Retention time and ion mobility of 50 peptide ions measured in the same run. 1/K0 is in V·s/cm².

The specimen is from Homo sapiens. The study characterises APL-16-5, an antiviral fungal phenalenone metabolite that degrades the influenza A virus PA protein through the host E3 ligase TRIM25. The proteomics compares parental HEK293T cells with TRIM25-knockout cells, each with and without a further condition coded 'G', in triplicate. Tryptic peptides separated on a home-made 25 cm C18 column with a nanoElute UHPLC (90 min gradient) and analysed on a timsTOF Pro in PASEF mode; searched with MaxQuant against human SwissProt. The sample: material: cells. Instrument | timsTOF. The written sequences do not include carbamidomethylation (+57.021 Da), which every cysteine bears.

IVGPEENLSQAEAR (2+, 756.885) RT 30.7 min; 1/K0 = 1.029
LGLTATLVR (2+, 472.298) RT 46.8 min; 1/K0 = 0.841
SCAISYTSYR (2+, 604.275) RT 26.6 min; 1/K0 = 0.905
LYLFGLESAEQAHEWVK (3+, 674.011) RT 72.8 min; 1/K0 = 0.946
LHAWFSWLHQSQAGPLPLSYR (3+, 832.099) RT 74.3 min; 1/K0 = 1.005
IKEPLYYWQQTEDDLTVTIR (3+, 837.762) RT 75.9 min; 1/K0 = 0.992
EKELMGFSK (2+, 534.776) RT 23.3 min; 1/K0 = 0.865
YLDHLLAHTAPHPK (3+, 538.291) RT 25.9 min; 1/K0 = 0.832
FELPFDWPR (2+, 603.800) RT 81.9 min; 1/K0 = 0.910
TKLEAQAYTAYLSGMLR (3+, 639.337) RT 68.4 min; 1/K0 = 0.935
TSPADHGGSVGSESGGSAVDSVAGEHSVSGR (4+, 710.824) RT 20.6 min; 1/K0 = 0.932
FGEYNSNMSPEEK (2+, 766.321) RT 25.5 min; 1/K0 = 1.012
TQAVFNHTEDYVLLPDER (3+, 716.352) RT 54.5 min; 1/K0 = 0.967
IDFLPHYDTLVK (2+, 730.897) RT 62.0 min; 1/K0 = 1.052
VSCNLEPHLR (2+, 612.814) RT 22.6 min; 1/K0 = 0.957
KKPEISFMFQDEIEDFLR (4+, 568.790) RT 82.4 min; 1/K0 = 0.810
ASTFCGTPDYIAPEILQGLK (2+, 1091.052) RT 80.6 min; 1/K0 = 1.193
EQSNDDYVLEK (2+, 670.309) RT 22.3 min; 1/K0 = 0.980
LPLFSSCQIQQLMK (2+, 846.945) RT 78.4 min; 1/K0 = 1.122
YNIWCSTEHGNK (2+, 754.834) RT 26.6 min; 1/K0 = 1.009
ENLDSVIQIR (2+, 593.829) RT 51.3 min; 1/K0 = 0.926
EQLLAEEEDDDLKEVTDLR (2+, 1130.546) RT 59.5 min; 1/K0 = 1.272
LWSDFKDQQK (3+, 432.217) RT 26.1 min; 1/K0 = 0.775
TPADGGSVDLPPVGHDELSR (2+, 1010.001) RT 40.8 min; 1/K0 = 1.155
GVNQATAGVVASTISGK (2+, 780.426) RT 40.4 min; 1/K0 = 1.052
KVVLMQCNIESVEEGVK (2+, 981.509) RT 46.4 min; 1/K0 = 1.162
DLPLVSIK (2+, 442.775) RT 34.6 min; 1/K0 = 0.785
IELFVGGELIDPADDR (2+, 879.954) RT 78.8 min; 1/K0 = 1.114
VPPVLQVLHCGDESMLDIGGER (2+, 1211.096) RT 76.8 min; 1/K0 = 1.332
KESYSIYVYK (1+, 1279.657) RT 30.3 min; 1/K0 = 1.328
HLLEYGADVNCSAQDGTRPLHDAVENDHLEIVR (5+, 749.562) RT 48.7 min; 1/K0 = 1.000
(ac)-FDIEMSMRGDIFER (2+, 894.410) RT 80.4 min; 1/K0 = 1.131
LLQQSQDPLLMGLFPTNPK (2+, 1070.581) RT 82.8 min; 1/K0 = 1.242
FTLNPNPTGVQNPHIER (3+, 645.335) RT 40.8 min; 1/K0 = 0.885
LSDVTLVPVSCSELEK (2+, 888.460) RT 58.6 min; 1/K0 = 1.104
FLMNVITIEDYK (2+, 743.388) RT 75.5 min; 1/K0 = 1.014
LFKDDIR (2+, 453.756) RT 18.5 min; 1/K0 = 0.827
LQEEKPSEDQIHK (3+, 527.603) RT 8.4 min; 1/K0 = 0.828
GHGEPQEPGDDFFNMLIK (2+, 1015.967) RT 73.7 min; 1/K0 = 1.182
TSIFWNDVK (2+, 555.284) RT 51.1 min; 1/K0 = 0.895
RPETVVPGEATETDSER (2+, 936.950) RT 18.0 min; 1/K0 = 1.117
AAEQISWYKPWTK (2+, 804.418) RT 49.8 min; 1/K0 = 1.065
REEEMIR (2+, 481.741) RT 8.7 min; 1/K0 = 0.834
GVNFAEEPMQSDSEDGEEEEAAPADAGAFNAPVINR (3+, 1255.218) RT 64.0 min; 1/K0 = 1.122
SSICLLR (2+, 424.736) RT 35.1 min; 1/K0 = 0.786
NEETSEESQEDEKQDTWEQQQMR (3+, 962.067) RT 21.8 min; 1/K0 = 0.987
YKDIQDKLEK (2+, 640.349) RT 11.0 min; 1/K0 = 0.965
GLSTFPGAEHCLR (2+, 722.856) RT 32.4 min; 1/K0 = 1.047
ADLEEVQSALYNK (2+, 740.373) RT 47.8 min; 1/K0 = 0.997
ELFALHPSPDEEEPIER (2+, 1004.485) RT 51.3 min; 1/K0 = 1.182